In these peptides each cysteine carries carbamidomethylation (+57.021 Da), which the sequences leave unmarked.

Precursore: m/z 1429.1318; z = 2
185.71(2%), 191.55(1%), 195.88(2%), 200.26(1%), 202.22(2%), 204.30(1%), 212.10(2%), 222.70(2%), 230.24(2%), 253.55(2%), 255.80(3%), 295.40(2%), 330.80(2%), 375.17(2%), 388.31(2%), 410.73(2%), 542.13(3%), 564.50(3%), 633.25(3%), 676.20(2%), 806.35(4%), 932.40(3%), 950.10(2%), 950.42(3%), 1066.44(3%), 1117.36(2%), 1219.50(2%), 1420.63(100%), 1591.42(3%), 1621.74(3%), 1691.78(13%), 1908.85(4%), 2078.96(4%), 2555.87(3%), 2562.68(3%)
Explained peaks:
806.35,y8
1066.44,y10
1420.63,y14
1691.78,y17
950.42,b9
1621.74,b16
633.25,b6-H2O
932.40,b9-H2O
1219.50,b12-H2O
Proposed sequence: EEGSFTEGLSEASLPSGLMEGSAEDAEK, probability 0.60
Precursor neutral mass: 2856.249 Da

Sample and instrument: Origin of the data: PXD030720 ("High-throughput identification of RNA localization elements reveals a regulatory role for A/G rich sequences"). Source species: Mus musculus. Recorded for this sample: material: RNA pull-down eluate from differentiated neuronal cell lysate; extract: desthiobiotinylated RNA affinity purification. Digestion enzyme: trypsin. Recorded on Q Exactive HF. Fragment m/z values are singly charged equivalents where a charge could be assigned, and as recorded otherwise.